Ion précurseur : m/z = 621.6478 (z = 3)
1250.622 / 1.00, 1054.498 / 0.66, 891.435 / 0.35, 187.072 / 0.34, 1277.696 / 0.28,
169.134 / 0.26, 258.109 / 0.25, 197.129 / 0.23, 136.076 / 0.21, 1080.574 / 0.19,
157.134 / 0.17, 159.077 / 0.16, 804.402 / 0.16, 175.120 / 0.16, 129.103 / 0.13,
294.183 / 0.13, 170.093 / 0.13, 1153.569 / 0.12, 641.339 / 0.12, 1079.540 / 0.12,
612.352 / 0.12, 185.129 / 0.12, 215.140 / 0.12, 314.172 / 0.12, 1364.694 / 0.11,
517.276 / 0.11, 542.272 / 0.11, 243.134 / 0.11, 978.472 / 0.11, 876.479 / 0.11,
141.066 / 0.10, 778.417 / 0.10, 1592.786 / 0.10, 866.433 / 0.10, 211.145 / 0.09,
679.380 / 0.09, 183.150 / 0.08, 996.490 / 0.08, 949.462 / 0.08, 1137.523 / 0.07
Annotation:
1250.62  y_10
1054.50  y_8
891.44  y_7
187.07  b_2
169.13  internal PV-CO
258.11  b_3
197.13  internal PV
136.08  immonium Y
157.13  internal AI-CO
159.08  a_2
804.40  y_6
175.12  y_1
1153.57  y_9
641.34  y_5
185.13  internal AI
215.14  internal IE-CO
314.17  internal EAI
542.27  y_4
243.13  internal IE
211.15  internal LP
183.15  internal LP-CO
Candidate sequences:
1) GEAIELPVYSYVEHTR (confidence 0.99)
Mods: none
Error: +0.3 ppm
Matched intensity: 69%
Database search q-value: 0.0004
Protein match: Uridine kinase (udk, A0A7H8UFD0)
Order not fixed by the main ion series: G1-E2, I4-L6, E13-T15

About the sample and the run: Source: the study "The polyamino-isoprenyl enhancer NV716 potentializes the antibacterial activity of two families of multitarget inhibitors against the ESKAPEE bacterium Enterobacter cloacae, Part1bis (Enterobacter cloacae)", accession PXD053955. Sampled organism(s): Enterobacter cloacae. Sample conditions: strain: ATCC 23355; material: cell lysate; extract: streptavidin enrichment of click-labelled proteins. Proteins were proteolysed with trypsin. Instrument: Q Exactive Plus. Note that fragments of known charge are reported as if singly charged.